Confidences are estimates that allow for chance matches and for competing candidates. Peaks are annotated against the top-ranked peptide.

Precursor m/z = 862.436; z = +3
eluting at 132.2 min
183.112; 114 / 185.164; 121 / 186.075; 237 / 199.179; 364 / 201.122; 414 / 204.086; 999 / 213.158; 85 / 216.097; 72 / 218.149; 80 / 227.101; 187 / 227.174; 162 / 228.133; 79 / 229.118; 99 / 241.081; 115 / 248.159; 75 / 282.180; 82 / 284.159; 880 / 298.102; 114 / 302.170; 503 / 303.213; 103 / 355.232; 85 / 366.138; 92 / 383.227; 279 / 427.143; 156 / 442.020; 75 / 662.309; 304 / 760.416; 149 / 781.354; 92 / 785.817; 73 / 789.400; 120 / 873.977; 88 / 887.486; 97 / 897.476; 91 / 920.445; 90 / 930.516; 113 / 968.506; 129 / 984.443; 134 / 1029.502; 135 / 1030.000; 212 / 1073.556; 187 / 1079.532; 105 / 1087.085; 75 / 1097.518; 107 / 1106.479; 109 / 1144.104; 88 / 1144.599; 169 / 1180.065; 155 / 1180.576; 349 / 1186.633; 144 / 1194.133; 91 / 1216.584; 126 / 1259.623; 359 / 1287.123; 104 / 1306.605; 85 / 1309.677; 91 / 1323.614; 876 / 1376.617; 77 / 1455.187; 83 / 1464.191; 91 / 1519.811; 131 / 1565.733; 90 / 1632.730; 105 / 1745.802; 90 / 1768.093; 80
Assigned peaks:
* 303.213 = y2
* 789.400 = y6
* 1216.584 = y10
* 1376.617 = y11
* 781.354 = y13^2
* 1632.730 = y14
* 1745.802 = y15
* 1029.502 = y19^2
* 1180.065 = y22^2
* 227.174 = b2
* 199.179 = a2
* 1030.000 = y19^2 iso1
* 1180.576 = y22^2 iso1
Possible identities: {"ILSDVGGVVLANAC[+57.0215]GPC[+57.0215]IGQWDRK": 0.90}
Modifications: carbamidomethylation on C14 and carbamidomethylation on C17
Calculated mass: 2584.2890 Da
Share of listed intensity explained: 18%
Cleavages seen: 9 of 23
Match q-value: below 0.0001
Protein match: Aconitate hydratase, mitochondrial (ACO2, A0A671VX76)
Measured neutral mass: 2584.286 Da
Stretches of unproven order: S3-V5, G6-V9, N12-A13, G15-I18, G19-D22, R23-K24

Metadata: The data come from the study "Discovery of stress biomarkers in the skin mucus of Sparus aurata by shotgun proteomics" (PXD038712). Organism of origin: Sparus aurata. Experimental condition: material: skin mucus; treatment: hypoxia. Protein cleavage by trypsin. Note that the instrument was Q Exactive.